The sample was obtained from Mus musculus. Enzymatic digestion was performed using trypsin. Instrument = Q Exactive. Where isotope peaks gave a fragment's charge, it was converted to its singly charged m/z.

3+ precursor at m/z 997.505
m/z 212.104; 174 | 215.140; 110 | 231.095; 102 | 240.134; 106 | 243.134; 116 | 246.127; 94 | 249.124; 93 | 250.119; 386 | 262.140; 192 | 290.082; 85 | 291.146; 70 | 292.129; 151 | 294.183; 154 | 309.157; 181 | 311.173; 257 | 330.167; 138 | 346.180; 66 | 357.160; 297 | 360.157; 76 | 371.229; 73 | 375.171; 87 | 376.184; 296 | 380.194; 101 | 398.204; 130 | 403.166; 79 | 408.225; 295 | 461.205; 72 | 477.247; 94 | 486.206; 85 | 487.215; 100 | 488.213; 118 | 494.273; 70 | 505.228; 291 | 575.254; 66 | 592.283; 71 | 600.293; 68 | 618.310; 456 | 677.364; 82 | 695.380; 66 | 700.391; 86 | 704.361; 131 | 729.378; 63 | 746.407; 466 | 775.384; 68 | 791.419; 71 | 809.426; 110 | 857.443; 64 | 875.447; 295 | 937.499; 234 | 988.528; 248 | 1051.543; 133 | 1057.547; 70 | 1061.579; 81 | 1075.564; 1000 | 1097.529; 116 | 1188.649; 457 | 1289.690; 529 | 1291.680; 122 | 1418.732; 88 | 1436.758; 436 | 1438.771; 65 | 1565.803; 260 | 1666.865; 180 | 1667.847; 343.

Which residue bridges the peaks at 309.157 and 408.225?
Measured gap 99.068 versus residue mass 99.068: a match to valine (V).

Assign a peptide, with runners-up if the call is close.
- NPPVNSLSLEC(+57.02)LTEFTISLEKLENDK	very high

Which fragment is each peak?
1075.564 [y9], 1289.690 [y11], 746.407 [y6], 1188.649 [y10], 618.310 [y5], 1436.758 [y12], 357.160 [C(+57.02)LT-H2O internal], 376.184 [y3], 408.225 [b4], 875.447 [y7], 505.228 [y4], 1565.803 [y13], 311.173 [PVN internal], 988.528 [y8], 262.140 [y2], 309.157 [b3], 1666.865 [y14], 212.104 [b2], 294.183 [PPV internal], 292.129 [b3-NH3], 330.167 [SLE internal], 1051.543 [b10], 398.204 [PVNS internal], 243.134 [LE internal], 215.140 [LT internal], 809.426 [b8], 487.215 [y4-H2O], 249.124 [FT internal], 375.171 [C(+57.02)LT internal], 290.082 [EC(+57.02) internal], 403.166 [LEC(+57.02) internal], 371.229 [LEK internal], 291.146 [b3-H2O], 1057.547 [y9-H2O], 600.293 [y5-H2O], 857.443 [y7-H2O], 729.378 [y6-NH3]

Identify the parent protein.
Enoyl-CoA delta isomerase 1, mitochondrial (Eci1, P42125), residues 51 to 76.

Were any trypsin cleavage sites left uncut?
The number of missed sites is 1: after K21.